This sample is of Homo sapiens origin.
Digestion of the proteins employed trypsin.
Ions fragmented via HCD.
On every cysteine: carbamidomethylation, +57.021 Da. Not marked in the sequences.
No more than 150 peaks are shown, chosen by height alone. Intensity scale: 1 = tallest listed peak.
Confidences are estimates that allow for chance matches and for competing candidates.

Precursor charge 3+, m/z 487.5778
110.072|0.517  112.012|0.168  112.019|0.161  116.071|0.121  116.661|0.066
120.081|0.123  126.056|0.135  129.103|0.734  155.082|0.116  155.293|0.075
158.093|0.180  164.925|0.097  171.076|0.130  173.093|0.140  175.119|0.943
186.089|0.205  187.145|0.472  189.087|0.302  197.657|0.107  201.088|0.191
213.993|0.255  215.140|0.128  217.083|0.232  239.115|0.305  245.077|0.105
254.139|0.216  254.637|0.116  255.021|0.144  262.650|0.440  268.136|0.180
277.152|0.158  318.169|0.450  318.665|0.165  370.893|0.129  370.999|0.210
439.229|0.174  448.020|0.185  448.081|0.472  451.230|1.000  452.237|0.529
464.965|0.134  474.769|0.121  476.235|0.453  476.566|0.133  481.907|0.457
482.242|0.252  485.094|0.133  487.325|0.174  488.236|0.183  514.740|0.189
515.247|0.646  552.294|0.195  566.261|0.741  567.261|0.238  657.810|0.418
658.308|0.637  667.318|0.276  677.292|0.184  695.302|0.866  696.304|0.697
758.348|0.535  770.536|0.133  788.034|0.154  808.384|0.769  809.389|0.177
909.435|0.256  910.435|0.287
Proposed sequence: KGQTHTLEDFQ[Deamidated]R
Conf.: very strong
PTMs: deamidation on Q11; Precursor mass error: +4.1 ppm; Matched intensity: 64%; Protein: 3-hydroxyacyl-CoA dehydrogenase type-2 (HSD17B10, Q99714); Location: 105-116; Taxon: Homo sapiens; Observed mass: 1459.712 Da; Stretches of unproven order: K1-H5, F10-Q11
Identified fragments:
m/z 451.230: y3
m/z 175.119: y1
m/z 695.302: y5
m/z 808.384: y6
m/z 566.261: y4
m/z 696.304: y5 M+1
m/z 515.247: y8-NH3²⁺
m/z 658.308: y11-NH3²⁺
m/z 452.237: y3 M+1
m/z 110.072: imm(H)
m/z 187.145: internal TL-CO
m/z 481.907: prec-NH3³⁺
m/z 318.169: b6-H2O²⁺
m/z 657.810: y11-H2O²⁺
m/z 239.115: internal TH
m/z 910.435: y7 M+1
m/z 909.435: y7
m/z 482.242: prec-NH3³⁺ M+1
m/z 567.261: y4 M+1
m/z 217.083: internal ED-CO
m/z 186.089: internal GQ
m/z 552.294: b5
m/z 514.740: y8-H2O²⁺
m/z 677.292: y5-H2O
m/z 268.136: b5-NH3²⁺
m/z 158.093: y1-NH3
m/z 809.389: y6 M+1
m/z 439.229: b8-H2O²⁺
m/z 318.665: b6-NH3²⁺
m/z 215.140: internal TL
m/z 120.081: imm(F)
m/z 245.077: internal ED